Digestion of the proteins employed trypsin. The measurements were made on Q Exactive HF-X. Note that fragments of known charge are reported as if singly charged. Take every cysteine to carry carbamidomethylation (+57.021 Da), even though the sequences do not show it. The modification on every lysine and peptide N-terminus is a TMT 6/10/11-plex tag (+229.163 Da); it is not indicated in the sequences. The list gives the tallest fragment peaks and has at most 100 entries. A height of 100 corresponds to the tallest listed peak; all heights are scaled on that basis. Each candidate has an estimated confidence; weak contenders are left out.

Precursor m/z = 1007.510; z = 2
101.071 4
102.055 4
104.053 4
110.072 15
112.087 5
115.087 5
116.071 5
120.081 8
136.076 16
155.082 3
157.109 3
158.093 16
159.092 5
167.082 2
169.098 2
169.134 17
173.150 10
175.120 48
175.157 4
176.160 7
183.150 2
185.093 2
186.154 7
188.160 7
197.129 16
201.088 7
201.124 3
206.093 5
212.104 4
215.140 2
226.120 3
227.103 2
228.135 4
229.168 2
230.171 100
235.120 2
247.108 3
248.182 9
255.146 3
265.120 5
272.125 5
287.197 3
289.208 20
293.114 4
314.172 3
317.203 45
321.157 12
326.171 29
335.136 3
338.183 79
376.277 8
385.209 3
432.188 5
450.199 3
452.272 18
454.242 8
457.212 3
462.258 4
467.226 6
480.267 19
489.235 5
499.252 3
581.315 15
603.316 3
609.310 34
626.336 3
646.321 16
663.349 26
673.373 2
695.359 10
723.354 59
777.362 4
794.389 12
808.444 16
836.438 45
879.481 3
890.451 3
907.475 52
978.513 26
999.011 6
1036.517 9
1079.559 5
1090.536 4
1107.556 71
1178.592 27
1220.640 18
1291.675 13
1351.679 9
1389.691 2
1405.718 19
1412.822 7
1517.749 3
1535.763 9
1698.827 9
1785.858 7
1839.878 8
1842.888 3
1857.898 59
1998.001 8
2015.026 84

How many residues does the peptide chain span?
Residue count: 15.

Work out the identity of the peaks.
* 175.12 = y1 +R
* 338.18 = y2 +Y
* 467.23 = y3 +E
* 663.35 = y5 +PV
* 794.39 = y6 +M
* 454.24 = y7(2+) +I
* 1036.52 = y8 +E
* 1178.59 = y10 +AA
* 1291.68 = y11 +L
* 1405.72 = y12 +N
* 317.20 = b1 +S
* 480.27 = b2 +Y
* 609.31 = b3 +E
* 723.35 = b4 +N
* 836.44 = b5 +L
* 907.48 = b6 +A
* 978.51 = b7 +A
* 1107.56 = b8 +E
* 1220.64 = b9 +I
* 1351.68 = b10 +M
* 157.11 = y1-H2O
* 158.09 = y1-NH3
* 321.16 = y2-NH3
* 450.20 = y3-NH3
* 646.32 = y5-NH3
* 777.36 = y6-NH3
* 462.26 = b2-H2O
* 890.45 = b6-NH3
* 1090.54 = b8-NH3
* 289.21 = a1
* 452.27 = a2
* 581.32 = a3
* 695.36 = a4
* 808.44 = a5
* 879.48 = a6
* 1079.56 = a8
* 169.13 = PV-CO internal
* 197.13 = PV internal
* 201.09 = AE internal
* 228.14 = NL internal
* 265.12 = YE-CO internal
* 272.13 = AAE internal
* 293.11 = YE internal
* 314.17 = AEI internal
* 326.17 = PVE internal
* 385.21 = LAAE internal
* 457.21 = MPVE internal
* 489.24 = PVEY internal
* 102.06 = imm(E)
* 104.05 = imm(M)
* 112.09 = imm(R-NH3)
* 136.08 = imm(Y)
* 230.17 = intact tag

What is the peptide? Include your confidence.
- SYENLAAEIMPVEYR | 0.99